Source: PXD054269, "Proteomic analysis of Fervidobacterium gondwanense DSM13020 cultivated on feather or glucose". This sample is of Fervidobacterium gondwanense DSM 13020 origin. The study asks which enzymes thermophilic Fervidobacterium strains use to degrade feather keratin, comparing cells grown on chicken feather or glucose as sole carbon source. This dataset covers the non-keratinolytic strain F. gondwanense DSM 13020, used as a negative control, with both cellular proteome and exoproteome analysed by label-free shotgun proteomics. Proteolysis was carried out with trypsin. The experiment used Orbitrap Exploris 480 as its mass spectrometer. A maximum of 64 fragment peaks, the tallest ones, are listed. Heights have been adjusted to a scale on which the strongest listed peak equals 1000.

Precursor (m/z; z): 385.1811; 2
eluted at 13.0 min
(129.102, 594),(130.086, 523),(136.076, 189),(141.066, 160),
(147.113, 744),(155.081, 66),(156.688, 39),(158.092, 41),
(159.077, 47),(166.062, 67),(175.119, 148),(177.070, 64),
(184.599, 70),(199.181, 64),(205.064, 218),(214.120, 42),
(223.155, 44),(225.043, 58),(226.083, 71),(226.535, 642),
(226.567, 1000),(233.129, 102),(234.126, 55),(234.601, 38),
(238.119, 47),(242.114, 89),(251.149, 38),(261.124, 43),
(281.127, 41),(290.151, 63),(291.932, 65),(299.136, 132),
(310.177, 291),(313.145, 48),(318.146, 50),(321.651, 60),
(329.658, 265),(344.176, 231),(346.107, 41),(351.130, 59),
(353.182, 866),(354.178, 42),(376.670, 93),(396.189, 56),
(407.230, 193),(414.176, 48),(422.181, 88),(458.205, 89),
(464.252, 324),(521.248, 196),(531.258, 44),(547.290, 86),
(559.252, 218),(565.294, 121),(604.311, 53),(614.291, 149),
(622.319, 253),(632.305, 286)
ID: M[+15.9949]GTGPYK [99%]
Modifications: oxidation on M1
Molecular formula: C33H52N8O11S
Precursor error: +0.0 ppm
Share of listed intensity explained: 54%
Backbone bonds with an ion: 6 of 6
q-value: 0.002
Protein: Peptide/nickel transport system substrate-binding protein (SAMN02745226_00706, A0A1M7SBG3)
Residues: 253-259
Precursor neutral mass: 768.348 Da
Specificity: one end was not made by the enzyme
Residues the ladder does not order: none
Fragment matches: 129.102: y1-H2O | 130.086: y1-NH3 | 136.076: Y immonium | 141.066: b2-CH4SO | 147.113: y1 | 177.070: a2 | 205.064: b2 | 242.114: b3-CH4SO | 299.136: b4-CH4SO | 310.177: y2 | 318.146: internal GPY | 353.182: p-CH4SO++ | 376.670: p-NH3++ | 396.189: b5-CH4SO | 407.230: y3 | 464.252: y4 | 547.290: y5-H2O | 559.252: b6-CH4SO | 565.294: y5 | 604.311: y6-H2O | 622.319: y6